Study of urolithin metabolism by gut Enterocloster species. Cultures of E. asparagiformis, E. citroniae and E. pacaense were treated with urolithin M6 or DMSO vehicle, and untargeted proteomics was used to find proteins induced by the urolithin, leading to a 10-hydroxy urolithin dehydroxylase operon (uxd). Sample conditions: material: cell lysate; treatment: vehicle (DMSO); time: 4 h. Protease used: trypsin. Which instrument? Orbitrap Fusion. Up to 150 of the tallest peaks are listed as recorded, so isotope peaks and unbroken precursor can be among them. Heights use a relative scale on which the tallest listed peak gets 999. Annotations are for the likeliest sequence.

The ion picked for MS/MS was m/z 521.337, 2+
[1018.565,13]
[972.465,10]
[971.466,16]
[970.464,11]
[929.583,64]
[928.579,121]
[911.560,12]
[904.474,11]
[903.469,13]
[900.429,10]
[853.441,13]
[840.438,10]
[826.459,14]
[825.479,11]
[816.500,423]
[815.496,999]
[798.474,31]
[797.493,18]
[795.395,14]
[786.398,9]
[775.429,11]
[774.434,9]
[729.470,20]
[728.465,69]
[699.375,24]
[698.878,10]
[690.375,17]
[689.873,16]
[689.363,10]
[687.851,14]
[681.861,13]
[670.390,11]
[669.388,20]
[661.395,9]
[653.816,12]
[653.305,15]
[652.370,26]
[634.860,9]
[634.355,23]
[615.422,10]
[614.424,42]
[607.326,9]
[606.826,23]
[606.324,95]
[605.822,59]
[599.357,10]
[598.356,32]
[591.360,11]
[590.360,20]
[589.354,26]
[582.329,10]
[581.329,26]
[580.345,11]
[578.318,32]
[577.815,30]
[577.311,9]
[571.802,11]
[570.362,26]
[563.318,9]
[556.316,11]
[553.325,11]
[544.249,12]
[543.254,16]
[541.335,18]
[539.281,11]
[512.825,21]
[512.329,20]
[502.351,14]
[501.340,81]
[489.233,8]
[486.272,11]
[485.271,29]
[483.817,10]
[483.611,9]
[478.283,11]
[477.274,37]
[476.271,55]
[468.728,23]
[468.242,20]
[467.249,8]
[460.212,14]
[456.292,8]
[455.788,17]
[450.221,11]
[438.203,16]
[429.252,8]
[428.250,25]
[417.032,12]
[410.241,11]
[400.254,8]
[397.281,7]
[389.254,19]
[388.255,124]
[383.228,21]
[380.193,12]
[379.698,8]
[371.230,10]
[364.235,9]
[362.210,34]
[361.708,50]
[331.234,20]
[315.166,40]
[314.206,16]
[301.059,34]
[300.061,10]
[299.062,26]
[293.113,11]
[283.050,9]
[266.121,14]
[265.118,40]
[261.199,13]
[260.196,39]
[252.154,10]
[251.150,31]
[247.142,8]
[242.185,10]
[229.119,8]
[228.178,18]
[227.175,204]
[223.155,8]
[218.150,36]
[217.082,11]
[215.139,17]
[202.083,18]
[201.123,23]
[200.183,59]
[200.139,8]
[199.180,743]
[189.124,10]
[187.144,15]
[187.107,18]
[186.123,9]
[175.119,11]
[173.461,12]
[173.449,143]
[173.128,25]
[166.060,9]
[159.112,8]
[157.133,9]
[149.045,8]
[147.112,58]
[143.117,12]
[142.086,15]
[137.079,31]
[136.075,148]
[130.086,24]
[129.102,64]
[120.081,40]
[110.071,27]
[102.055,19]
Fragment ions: y1-18 (129.102), y1-17 (130.086), y1 (147.112), a2 (199.180), y2-18 (200.139), a2 iso1 (200.183), y2-17 (201.123), int. SN (202.083), y2 (218.150), b2 (227.175), b2 iso1 (228.178), b3 (314.206), int. ISN (315.166), y3 (331.234), y4-17 (371.230), y4 (388.255), int. LLGL (397.281), a4 (400.254), b4-18 (410.241), b4 (428.250), b4 iso1 (429.252), y9-18^2 (455.788), y9-18^2 iso1 (456.292), y5 (501.340), precursor-18^2 (512.329), precursor-17^2 (512.825), b5 (541.335), y6 (614.424), y6 iso1 (615.422), y7 (728.465), y7 iso1 (729.470), y8-18 (797.493), y8-17 (798.474), y8 (815.496), y8 iso1 (816.500), y9-17 (911.560), y9 (928.579), y9 iso1 (929.583)
Candidates, best first: {"IISNLLGLAK": "very high, 99%"}
Mods: none
Formula: C48H88N12O13
Monoisotopic mass: 1040.6594 Da
Explained intensity: 61%
Bonds covered: 9 of 9
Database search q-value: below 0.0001
Source protein: DUF402 domain-containing protein (ABID13_004798, A0ABV2G4C2)
Protein's organism: Enterocloster citroniae